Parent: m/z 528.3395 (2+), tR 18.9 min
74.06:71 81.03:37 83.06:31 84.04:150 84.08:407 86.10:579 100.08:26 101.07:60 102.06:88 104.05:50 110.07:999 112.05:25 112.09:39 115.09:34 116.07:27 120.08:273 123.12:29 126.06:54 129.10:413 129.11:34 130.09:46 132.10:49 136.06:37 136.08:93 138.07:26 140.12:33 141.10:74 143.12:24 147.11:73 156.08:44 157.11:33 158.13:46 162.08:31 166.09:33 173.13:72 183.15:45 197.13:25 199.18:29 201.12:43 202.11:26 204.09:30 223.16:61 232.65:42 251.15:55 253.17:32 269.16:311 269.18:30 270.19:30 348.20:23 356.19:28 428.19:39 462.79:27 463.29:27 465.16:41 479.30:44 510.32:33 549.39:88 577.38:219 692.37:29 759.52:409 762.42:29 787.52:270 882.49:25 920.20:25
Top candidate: RLPPLPLHI (highly likely, 95%)
Mods: none
Formula: C51H86N14O10
Calculated monoisotopic mass: 1054.6651 Da
Explained intensity: 52%
Taxon: Homo sapiens
Precursor neutral mass: 1054.664 Da
Peak annotations: 86.10 is imm. L/I, 110.07 is imm. H, 112.09 is imm. R-NH3, 129.11 is a1, 132.10 is y1, 232.65 is b4 2+, 251.15 is y2-H2O, 253.17 is b2-NH3, 269.16 is y2, 270.19 is b2, 348.20 is int(PLH), 462.79 is b8 2+, 463.29 is b8 2+ isotope, 479.30 is y4, 549.39 is a5, 577.38 is b5, 759.52 is a7, 787.52 is b7

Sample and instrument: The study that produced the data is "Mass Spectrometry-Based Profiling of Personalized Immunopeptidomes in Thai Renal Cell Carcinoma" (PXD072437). The sample was sourced from Homo sapiens. Sample conditions: material: kidney tumour tissue; clinical group: renal cell carcinoma; extract: HLA class I immunopeptides (W6/32 immunoprecipitation); fraction: 8. No enzymatic digestion preceded the measurement of these peptides. Acquisition was done on Q Exactive HF.